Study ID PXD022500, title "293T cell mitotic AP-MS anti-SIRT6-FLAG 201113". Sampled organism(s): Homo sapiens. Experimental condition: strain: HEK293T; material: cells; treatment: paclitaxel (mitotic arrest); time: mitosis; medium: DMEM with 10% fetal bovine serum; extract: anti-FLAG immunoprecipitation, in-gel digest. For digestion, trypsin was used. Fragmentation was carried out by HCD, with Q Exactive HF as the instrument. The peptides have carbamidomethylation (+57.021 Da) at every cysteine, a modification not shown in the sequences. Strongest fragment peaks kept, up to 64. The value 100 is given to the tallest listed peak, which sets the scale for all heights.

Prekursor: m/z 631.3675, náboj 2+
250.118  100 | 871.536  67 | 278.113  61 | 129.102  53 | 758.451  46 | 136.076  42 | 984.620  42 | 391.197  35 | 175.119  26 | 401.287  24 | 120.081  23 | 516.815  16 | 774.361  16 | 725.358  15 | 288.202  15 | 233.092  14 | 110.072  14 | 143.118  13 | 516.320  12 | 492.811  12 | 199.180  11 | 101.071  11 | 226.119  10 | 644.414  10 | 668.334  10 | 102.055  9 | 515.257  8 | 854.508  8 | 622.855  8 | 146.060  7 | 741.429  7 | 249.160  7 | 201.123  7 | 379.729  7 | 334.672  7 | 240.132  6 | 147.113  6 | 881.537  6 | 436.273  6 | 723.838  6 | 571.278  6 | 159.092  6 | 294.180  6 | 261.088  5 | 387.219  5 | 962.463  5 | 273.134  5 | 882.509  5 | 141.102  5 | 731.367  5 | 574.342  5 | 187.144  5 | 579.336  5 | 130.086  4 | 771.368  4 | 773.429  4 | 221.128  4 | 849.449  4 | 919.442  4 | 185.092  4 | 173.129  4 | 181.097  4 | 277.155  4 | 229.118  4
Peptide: NYIINKDILR
Estimated confidence: high, 99%
Other candidates: none
Calculated monoisotopic mass: 1260.7190 Da | Backbone bonds with an ion: 8 of 9 | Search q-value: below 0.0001 | Protein: Serine/threonine-protein phosphatase 4 regulatory subunit 3A (PPP4R3A, Q6IN85) | Residues: 529-538 | Order not shown by the fragments: K6-D7
Identified fragments: y1 at 175.119, y2 at 288.202, y3 at 401.287, y5 at 644.414, y6 at 758.451, y6^2+ at 379.729, y7 at 871.536, y7^2+ at 436.273, y8 at 984.620, y8^2+ at 492.811, y9^2+ at 574.342, b2 at 278.113, b3 at 391.197, y6-17 at 741.429, y7-17 at 854.508, b2-17 at 261.088, a2 at 250.118, precursor-17^2+ at 622.855, int. DI-28 at 201.123, int. DI at 229.118, int. YI-28 at 249.160, int. YI at 277.155, Y immonium at 136.076